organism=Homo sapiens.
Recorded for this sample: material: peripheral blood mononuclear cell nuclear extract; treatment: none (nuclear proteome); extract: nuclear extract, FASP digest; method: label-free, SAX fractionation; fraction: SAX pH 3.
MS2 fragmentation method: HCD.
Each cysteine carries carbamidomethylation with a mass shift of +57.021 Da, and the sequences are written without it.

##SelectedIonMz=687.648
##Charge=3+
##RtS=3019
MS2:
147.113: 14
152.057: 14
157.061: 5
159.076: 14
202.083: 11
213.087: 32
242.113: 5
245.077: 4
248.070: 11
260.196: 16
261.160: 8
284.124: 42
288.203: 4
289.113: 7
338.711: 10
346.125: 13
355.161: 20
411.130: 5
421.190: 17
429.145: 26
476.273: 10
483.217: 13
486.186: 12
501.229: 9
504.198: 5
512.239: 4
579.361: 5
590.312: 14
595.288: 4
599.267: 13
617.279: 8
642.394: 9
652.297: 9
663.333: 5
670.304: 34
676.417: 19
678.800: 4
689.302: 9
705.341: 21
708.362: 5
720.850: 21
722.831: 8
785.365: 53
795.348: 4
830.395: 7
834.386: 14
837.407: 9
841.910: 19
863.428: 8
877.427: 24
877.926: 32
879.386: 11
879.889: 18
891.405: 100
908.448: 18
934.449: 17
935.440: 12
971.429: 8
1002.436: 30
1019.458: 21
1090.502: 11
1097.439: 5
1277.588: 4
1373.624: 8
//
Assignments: 147.113: y(1) +K | 260.196: y(2) +I | 476.273: y(4) +SE | 590.312: y(5) +N | 705.341: y(6) +D | 834.386: y(7) +E | 891.405: y(8) +G | 1019.458: y(9) +Q | 1090.502: y(10) +A | 1373.624: y(13) +PDA | 722.831: y(14) 2+ +A | 159.076: b(2) +SA | 504.198: b(5) +TED | 617.279: b(6) +L | 785.365: b(8) +AP | 971.429: b(10) +DA | 1002.436: y(9)-NH3 | 501.229: y(9)-H2O 2+ | 678.800: y(13)-NH3 2+ | 242.113: b(3)-H2O | 486.186: b(5)-H2O | 599.267: b(6)-H2O | 670.304: b(7)-H2O | 202.083: int. NS | 213.087: int. PD | 245.077: int. ED | 284.124: int. APD | 346.125: int. TED | 355.161: int. APDA | 483.217: int. PDAAQ
Likeliest peptide: SATEDLAPDAAQGEDNSEIK
Confidence: 0.99
Formula: C83H133N23O38 | Monoisotopic mass: 2059.9182 Da | Share of listed intensity explained: 60% | Cleavages seen: 14 of 19 | Source protein: Bridging integrator 2 (BIN2, Q9UBW5) | Location: 294-313 | Species: Homo sapiens | Neutral mass: 2059.922 Da | Residues whose order the peaks leave open: S1-A2, T3-D5, D9-A10, S17-E18